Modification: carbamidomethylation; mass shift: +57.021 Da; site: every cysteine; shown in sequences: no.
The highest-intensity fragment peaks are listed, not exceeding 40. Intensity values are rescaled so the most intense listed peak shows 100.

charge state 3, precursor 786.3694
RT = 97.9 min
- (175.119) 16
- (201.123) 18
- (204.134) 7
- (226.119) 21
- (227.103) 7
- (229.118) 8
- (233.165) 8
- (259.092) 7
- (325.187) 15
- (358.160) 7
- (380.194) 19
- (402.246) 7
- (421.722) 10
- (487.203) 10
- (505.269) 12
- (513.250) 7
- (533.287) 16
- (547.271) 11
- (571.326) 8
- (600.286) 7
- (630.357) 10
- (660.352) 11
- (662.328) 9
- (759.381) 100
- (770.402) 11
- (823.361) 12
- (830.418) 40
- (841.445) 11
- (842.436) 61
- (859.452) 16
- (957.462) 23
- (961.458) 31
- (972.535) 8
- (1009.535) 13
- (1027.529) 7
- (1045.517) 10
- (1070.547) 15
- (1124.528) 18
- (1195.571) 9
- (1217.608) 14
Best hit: GMPQVFVGTGGMAYMAPELMNR (0.90)
Calculated monoisotopic mass: 2356.0836 Da; Precursor error: +1.2 ppm; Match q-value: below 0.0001; Protein: Serine-threonine protein kinase (MXAN_1088, Q1DDC5); Location: 400-421; Neutral mass: 2356.086 Da
What each peak is:
| m/z | ion |
|---|---|
| 175.12 | y1 |
| 533.29 | y4 |
| 662.33 | y5 |
| 380.19 | y6^2+ |
| 830.42 | y7 |
| 961.46 | y8 |
| 1124.53 | y9 |
| 513.25 | b5 |
| 759.38 | b7 |
| 226.12 | PQ internal |
| 227.10 | PE internal |
| 325.19 | PQV internal |
| 571.33 | PQVFV internal |

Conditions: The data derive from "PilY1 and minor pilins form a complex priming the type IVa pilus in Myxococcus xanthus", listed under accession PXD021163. The analysed material came from Myxococcus xanthus DK 1622. The enzyme used for digestion was trypsin. Tandem mass spectra were obtained on Q Exactive.